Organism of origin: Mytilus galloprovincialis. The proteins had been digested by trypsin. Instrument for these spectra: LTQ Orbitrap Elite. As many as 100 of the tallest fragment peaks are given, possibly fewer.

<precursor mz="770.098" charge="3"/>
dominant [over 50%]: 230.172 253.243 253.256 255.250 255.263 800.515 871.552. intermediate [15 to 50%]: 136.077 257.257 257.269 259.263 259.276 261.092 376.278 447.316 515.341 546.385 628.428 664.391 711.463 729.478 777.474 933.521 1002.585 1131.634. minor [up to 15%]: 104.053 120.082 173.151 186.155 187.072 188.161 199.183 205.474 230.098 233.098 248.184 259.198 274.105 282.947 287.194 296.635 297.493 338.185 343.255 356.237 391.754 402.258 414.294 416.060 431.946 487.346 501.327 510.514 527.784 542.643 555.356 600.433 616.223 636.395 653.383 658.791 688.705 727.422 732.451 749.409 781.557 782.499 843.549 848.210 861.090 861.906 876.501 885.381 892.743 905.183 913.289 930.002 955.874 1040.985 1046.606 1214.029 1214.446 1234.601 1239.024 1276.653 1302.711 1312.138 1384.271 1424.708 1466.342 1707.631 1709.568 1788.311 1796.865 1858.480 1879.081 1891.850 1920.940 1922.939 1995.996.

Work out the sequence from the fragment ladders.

The precursor, m/z 770.098 with charge state 3+, has neutral mass 2307.272 Da.

Take water plus a proton (19.018) as the start and read the y series from the C-terminus:
y1 376.278: +357.260 = K(+229.16)
y2 447.316: +71.038 = A
y3 546.385: +99.069 = V
y? 732.451: +186.066 = possibly W, or A + D, or E + G (order not shown)
y? 876.501: +144.050 = possibly G + S (order not shown)
y? 933.521: +57.020 = G
y? 1046.606: +113.085 = L/I
What is left from the last y ion to MH+: 1261.67 = unidentified residues

Beginning at a proton (1.007), read the b ions from the N-terminus:
b2 402.258: +401.251 = possibly A + T, after taking off the terminal +229.16 (order not shown)
b3 515.341: +113.083 = L/I
b4 628.428: +113.087 = L/I
b5 729.478: +101.050 = T
b6 800.515: +71.037 = A
b7 871.552: +71.037 = A
b8 1002.585: +131.033 = M
b9 1131.634: +129.049 = E

The complement of y 1046.606 lies 131.05 from b 1131.634: M

Sequence with mass gaps: <401.251>LLTAAMEMLG<144.050><186.066>VAK[TMT6plex]. Leu and Ile weigh the same, so both are written L.

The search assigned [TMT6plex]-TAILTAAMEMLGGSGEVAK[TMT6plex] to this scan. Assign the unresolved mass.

[TMT6plex]-TA weighs 401.248, for the gap of 401.251.
GS weighs 144.053, for the gap of 144.050.
GE weighs 186.064, for the gap of 186.066.
Peptide mass: 2307.258 Da (calculated).

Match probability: 0.99
Matched peaks: 104.05 [imm M], 230.17 [tag ion], 274.11 [internal-SGE], 376.28 [y1], 402.26 [b2], 447.32 [y2], 487.35 [a3], 515.34 [b3], 546.39 [y3], 600.43 [a4], 628.43 [b4], 711.46 [b5-H2O], 729.48 [b5], 732.45 [y5], 782.50 [b6-H2O], 800.52 [b6], 871.55 [b7], 876.50 [y7], 933.52 [y8], 1002.59 [b8], 1046.61 [y9], 1131.63 [b9]